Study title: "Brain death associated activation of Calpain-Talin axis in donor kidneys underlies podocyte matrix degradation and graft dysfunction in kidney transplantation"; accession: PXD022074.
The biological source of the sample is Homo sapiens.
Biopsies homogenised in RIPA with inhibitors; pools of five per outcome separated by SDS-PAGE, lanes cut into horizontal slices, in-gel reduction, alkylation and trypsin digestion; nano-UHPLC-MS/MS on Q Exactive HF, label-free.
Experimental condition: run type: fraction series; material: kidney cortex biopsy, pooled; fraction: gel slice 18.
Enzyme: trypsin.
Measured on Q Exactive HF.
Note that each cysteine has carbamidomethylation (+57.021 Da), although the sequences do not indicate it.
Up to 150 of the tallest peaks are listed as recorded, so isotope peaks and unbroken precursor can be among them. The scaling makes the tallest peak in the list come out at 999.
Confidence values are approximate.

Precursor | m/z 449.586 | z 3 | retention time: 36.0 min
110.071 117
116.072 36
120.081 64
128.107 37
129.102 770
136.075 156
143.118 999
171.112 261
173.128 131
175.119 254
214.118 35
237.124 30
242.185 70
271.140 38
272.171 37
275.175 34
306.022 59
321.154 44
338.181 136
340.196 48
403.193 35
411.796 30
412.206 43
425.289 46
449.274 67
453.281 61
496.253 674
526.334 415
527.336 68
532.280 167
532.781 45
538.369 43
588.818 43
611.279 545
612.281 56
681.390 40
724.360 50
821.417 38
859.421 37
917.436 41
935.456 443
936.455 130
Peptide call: AVLKGGPLDGTYR, probability 0.99
PTMs: none
Elemental formula: C60H99N17O18
Share of listed intensity explained: 72%
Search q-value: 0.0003
Species: Homo sapiens
Observed mass: 1345.736 Da
Residues the ladder does not order: A1-V2, G10-T11
Ion assignments: y1+ +R = 175.119, y2+ +Y = 338.181, y4+ +GT = 496.253, y5+ +D = 611.279, y6+ +L = 724.360, y7+ +P = 821.417, y9+ +GG = 935.456, y10++ +K = 532.280, y11++ +L = 588.818, b2+ +AV = 171.112, b6+ = 526.334, y2-NH3+ = 321.154, y9-H2O+ = 917.436, a2+ = 143.118, int(LK) = 242.185, int(KGGP) = 340.196, Y immonium = 136.075, b6+ isotope = 527.336, y10++ isotope = 532.781, y5+ isotope = 612.281, y9+ isotope = 936.455